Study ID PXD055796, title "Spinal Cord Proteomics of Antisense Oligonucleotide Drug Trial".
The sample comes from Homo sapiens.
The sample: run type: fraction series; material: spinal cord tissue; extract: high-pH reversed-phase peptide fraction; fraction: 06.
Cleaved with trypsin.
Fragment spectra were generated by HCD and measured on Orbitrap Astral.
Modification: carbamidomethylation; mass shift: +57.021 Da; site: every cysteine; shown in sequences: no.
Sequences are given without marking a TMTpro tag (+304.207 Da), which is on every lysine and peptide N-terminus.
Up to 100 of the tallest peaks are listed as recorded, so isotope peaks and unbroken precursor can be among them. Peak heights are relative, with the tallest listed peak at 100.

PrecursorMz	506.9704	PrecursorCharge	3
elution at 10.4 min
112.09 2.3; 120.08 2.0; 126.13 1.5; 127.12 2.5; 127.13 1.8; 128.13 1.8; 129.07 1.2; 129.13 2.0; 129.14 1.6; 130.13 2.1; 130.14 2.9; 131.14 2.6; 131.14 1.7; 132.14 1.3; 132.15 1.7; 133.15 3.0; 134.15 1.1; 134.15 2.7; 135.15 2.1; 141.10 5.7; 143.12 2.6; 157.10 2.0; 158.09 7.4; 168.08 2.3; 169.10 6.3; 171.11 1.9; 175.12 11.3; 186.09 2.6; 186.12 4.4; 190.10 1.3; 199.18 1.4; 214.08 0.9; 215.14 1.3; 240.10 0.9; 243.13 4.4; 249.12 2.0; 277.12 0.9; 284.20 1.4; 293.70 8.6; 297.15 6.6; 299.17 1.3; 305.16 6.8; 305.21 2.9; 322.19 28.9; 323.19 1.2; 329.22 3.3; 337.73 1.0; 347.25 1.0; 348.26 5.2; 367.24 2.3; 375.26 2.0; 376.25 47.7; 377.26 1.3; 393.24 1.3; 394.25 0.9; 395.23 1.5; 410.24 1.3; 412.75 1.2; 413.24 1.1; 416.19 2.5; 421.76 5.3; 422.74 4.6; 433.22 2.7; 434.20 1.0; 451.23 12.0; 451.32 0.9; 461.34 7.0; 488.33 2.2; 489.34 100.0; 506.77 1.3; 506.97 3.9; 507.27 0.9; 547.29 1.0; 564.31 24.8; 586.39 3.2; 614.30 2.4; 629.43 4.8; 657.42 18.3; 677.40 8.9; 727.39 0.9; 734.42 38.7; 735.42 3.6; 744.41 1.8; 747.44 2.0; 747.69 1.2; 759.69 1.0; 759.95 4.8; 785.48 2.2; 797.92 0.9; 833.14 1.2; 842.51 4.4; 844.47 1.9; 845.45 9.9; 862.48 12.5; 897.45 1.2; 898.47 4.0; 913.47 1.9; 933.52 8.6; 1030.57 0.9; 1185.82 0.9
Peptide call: ALPAQGLIEFR
Certainty: firm, 99%
Mods: only the fixed ones
Backbone bonds with an ion: 10 of 10
Specificity: one end was not made by the enzyme
Residues the ladder does not order: none
Fragment annotation: y1 (175.12), y2 (322.19), y3 (451.23), y4 (564.31), y5 (677.40), y6 (734.42), y7 (862.48), y8 (933.52), y9 (1030.57), b1 (376.25), b2 (489.34), b3 (586.39), b4 (657.42), b5 (785.48), b6 (842.51), y1-NH3 (158.09), y2-NH3 (305.16), y3-H2O (433.22), y3-NH3 (434.20), y4-NH3 (547.29), y7-H2O (844.47), y7-NH3 (845.45), y7-H2O++ (422.74), a1 (348.26), a2 (461.34), a4 (629.43), prec+++ (506.97), prec++ (759.95), int. PA-CO (141.10), int. GL-CO (143.12), int. PA (169.10), int. GL (171.11), int. QG (186.09), int. IE-CO (215.14), int. IE (243.13), int. EF-CO (249.12), int. EF (277.12), int. GLI (284.20), int. PAQ (297.15), int. QGL (299.17), int. GLIE (413.24), immonium R-NH3 (112.09), immonium F (120.08), cleaved tag (305.21), tag reporter (126.13), tag reporter (127.12), tag reporter (127.13), tag reporter (128.13), tag reporter (129.13), tag reporter (129.14), tag reporter (130.13), tag reporter (130.14), tag reporter (131.14), tag reporter (131.14), tag reporter (132.14), tag reporter (132.15), tag reporter (133.15), tag reporter (134.15), tag reporter (134.15), tag reporter (135.15), y2 isotope (323.19), b1 isotope (377.26), y6 isotope (735.42)